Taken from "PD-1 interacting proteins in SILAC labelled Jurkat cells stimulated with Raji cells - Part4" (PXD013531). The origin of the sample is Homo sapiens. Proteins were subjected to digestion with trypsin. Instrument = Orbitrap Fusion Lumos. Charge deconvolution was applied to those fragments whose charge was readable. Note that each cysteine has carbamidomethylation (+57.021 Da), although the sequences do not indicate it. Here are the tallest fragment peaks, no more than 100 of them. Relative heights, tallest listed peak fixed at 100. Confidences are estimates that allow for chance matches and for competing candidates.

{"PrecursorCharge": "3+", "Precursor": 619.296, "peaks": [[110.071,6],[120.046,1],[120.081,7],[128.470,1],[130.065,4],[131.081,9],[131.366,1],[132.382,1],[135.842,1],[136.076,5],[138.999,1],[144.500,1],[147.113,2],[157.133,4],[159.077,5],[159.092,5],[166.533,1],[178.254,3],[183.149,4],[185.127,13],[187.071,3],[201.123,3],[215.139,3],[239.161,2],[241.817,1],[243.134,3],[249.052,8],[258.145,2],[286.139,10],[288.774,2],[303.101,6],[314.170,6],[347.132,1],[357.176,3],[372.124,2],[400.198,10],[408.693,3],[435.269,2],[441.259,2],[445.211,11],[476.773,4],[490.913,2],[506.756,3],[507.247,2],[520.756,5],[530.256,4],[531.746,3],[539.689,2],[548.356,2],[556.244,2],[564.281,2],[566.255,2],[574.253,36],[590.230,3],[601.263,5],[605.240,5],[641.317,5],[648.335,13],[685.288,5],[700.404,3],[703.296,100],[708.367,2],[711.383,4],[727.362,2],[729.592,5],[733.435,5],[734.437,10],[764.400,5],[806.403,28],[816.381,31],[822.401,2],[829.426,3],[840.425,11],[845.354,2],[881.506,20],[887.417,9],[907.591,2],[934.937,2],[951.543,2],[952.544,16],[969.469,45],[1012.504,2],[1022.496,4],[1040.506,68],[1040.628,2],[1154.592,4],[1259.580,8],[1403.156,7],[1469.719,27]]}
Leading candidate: YVHPLTEEAIEEMER(+10), probability 0.99
Modifications: a heavy SILAC label on R15 | Calculated monoisotopic mass: 1854.8697 Da | Organism: Homo sapiens | Observed mass: 1854.866 Da | Order not shown by the fragments: Y1-H3, P4-T6
Assigned peaks:
y(1) 185.127
y(2) 314.170
y(3) 445.211
y(4) 574.253
y(5) 703.296
y(6) 816.381
y(6)^2 408.693
y(7) 887.417
b(3) 400.198
b(6) 711.383
b(7) 840.425
b(8) 969.469
b(9) 1040.506
b(9)^2 520.756
y(4)-H2O 556.244
y(5)-H2O 685.288
b(9)-H2O 1022.496
a(9) 1012.504
int(LT) 215.139
int(IE) 243.134
int(PLTEEA) 641.317
Imm-H 110.071
Imm-Y 136.076